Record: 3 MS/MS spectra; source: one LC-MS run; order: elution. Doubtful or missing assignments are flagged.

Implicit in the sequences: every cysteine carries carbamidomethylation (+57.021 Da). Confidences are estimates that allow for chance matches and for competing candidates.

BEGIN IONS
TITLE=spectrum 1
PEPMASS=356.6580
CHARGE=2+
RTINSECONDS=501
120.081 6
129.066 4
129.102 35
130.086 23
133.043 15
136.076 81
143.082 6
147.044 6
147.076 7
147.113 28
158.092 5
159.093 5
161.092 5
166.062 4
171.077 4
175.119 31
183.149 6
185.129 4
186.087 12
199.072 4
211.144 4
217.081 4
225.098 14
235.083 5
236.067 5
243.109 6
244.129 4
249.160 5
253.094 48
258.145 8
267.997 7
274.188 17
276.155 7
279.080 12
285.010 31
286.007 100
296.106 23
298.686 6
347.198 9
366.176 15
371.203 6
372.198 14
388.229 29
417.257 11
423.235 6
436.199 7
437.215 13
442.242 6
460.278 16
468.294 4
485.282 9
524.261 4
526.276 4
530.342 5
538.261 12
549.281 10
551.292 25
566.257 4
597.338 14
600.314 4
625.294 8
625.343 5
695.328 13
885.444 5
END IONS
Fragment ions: no assignments
Likeliest peptide: no peptide assigned

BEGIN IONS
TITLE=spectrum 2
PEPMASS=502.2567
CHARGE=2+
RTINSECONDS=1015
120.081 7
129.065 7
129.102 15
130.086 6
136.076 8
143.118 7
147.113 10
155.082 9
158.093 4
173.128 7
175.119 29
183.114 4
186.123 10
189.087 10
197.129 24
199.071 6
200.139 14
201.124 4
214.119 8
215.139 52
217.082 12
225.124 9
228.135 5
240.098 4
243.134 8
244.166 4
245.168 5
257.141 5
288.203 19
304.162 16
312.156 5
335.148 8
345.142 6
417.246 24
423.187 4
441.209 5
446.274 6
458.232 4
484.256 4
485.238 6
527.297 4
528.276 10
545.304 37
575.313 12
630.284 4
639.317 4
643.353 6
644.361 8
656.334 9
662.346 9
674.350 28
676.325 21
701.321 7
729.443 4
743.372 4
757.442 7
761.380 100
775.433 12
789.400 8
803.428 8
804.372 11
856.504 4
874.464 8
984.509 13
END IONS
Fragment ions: 158.093 (y1-NH3), 175.119 (y1), 288.203 (y2), 312.156 (b3-H2O), 417.246 (y3), 527.297 (y4-H2O), 528.276 (y4-NH3), 545.304 (y4), 656.334 (y5-H2O), 674.350 (y5), 874.464 (y7)
Likeliest peptide: ETVEQEIR (confidence 0.95)

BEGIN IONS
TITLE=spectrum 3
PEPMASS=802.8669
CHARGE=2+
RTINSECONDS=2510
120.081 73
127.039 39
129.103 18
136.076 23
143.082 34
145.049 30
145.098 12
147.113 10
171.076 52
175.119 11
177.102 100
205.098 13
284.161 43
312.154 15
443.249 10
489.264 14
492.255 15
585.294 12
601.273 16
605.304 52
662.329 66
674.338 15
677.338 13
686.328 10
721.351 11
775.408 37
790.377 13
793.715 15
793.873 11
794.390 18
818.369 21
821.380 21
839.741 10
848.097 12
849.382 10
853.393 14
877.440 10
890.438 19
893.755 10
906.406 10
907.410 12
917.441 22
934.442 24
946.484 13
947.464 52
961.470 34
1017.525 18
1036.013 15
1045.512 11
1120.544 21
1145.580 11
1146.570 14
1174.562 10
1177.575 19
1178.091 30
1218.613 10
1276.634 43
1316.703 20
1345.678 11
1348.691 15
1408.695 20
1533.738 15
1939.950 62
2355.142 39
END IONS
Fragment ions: no assignments
Likeliest peptide: unidentified

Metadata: Species: Homo sapiens. Sample details: material: laser-microdissected glomeruli (FFPE kidney biopsy). The protease here was trypsin.